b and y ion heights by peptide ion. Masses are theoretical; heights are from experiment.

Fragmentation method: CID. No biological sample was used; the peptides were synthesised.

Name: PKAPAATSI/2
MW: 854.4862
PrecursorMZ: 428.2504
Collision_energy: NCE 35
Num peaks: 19
132.102 9 y(1)
219.134 77 y(2)
226.155 41 b(2)
268.663 2 b(6)²⁺
297.192 27 b(3)
319.187 8 b(7)²⁺
320.182 36 y(3)
362.703 91 b(8)²⁺
379.724 4 y(8)²⁺
391.219 9 y(4)
394.245 7 b(4)
462.256 3 y(5)
465.282 17 b(5)
536.319 70 b(6)
559.309 27 y(6)
630.346 53 y(7)
637.367 100 b(7)
724.399 37 b(8)
758.441 9 y(8)

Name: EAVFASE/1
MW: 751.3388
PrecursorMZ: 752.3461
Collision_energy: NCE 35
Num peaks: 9
235.092 8 y(2)
300.155 7 b(3)
306.130 8 y(3)
447.224 19 b(4)
453.198 56 y(4)
518.261 100 b(5)
552.266 22 y(5)
605.293 64 b(6)
623.304 1 y(6)

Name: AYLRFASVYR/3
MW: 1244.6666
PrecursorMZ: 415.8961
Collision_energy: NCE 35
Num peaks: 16
175.119 2 y(1)
219.129 3 y(3)²⁺
235.108 9 b(2)
262.645 2 y(4)²⁺
326.184 2 b(5)²⁺
338.182 4 y(2)
348.192 5 b(3)
361.703 15 b(6)²⁺
405.219 1 b(7)²⁺
437.251 2 y(3)
449.748 4 y(7)²⁺
504.293 1 b(4)
506.290 100 y(8)²⁺
524.283 10 y(4)
587.822 4 y(9)²⁺
722.398 1 b(6)

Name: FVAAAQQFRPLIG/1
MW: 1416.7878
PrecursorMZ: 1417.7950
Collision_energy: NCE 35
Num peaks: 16
460.255 3 b(5)
555.361 3 y(5)
588.314 7 b(6)
702.430 11 y(6)
716.373 9 b(7)
830.488 7 y(7)
863.441 12 b(8)
958.547 8 y(8)
1019.542 100 b(9)
1029.584 12 y(9)
1100.621 12 y(10)
1116.595 3 b(10)
1171.658 12 y(11)
1229.679 20 b(11)
1270.727 11 y(12)
1342.763 73 b(12)